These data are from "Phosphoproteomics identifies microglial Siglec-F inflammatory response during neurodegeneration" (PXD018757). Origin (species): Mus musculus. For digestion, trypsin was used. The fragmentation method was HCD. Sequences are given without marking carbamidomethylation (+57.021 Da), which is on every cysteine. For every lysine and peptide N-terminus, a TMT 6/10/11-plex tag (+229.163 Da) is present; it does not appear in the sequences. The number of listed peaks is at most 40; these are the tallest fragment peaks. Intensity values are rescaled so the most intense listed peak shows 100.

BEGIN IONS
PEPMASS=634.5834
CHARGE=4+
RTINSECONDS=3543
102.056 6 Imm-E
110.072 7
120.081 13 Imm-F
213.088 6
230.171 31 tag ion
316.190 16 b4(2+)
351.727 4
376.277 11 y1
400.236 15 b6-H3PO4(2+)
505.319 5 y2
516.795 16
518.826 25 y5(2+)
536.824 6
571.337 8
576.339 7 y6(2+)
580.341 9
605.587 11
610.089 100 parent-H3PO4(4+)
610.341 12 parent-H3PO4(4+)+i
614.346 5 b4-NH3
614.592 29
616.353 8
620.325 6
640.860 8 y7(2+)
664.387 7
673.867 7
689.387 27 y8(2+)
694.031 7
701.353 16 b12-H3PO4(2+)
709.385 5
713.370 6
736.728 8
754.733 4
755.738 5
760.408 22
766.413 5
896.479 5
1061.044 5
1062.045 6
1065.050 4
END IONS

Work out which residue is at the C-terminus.
K (lysine).

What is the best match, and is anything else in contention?
- ASSRVS[+79.9663]GGFPEDSSKEK, 95%

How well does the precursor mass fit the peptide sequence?
The expected m/z is 634.5819, making the error +2.3 ppm.

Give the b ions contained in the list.
b4.

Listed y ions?
y1, y2, y5, y6, y7 and y8.